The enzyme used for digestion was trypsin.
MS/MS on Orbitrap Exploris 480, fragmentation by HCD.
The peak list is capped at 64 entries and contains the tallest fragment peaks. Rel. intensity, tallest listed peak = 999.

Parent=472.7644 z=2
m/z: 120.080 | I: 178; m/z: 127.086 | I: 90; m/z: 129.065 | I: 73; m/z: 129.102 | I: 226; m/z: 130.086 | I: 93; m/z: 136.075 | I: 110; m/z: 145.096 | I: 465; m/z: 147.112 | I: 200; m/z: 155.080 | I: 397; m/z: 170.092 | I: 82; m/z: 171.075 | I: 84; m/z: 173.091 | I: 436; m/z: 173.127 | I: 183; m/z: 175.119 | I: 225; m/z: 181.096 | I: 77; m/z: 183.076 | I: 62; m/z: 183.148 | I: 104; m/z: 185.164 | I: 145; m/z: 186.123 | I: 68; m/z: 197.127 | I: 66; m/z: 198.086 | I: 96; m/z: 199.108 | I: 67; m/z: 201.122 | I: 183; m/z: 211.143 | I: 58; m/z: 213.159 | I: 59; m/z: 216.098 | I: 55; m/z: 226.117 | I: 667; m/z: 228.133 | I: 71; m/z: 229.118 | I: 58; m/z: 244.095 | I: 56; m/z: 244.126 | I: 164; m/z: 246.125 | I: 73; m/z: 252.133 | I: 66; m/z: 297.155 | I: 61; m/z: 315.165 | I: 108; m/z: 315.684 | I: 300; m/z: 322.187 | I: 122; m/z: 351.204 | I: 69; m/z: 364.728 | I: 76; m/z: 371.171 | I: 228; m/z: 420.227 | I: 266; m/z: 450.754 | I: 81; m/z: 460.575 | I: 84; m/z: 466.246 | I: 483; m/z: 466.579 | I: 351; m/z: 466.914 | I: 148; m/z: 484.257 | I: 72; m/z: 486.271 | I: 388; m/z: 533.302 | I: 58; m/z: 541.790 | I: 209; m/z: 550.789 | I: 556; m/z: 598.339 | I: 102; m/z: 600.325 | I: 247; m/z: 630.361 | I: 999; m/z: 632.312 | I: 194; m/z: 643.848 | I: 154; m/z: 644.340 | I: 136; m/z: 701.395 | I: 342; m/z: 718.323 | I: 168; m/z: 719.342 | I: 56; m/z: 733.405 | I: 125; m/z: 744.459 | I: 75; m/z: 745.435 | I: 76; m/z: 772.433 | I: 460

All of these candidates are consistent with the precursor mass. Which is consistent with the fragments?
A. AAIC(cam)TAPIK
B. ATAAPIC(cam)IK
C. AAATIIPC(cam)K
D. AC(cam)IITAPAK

B fits best.

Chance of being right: 0.99
Peak labels:
mz,ion
147.11,y1
420.23,y3
533.30,y4
630.36,y5
315.68,y5 2+
701.40,y6
351.20,y6 2+
772.43,y7
173.09,b2
244.13,b3
315.17,b4
129.10,y1-H2O
130.09,y1-NH3
155.08,b2-H2O
226.12,b3-H2O
297.16,b4-H2O
145.10,a2
183.15,internal-PI-CO
211.14,internal-PI
371.17,internal-PIC(cam)
484.26,internal-PIC(cam)I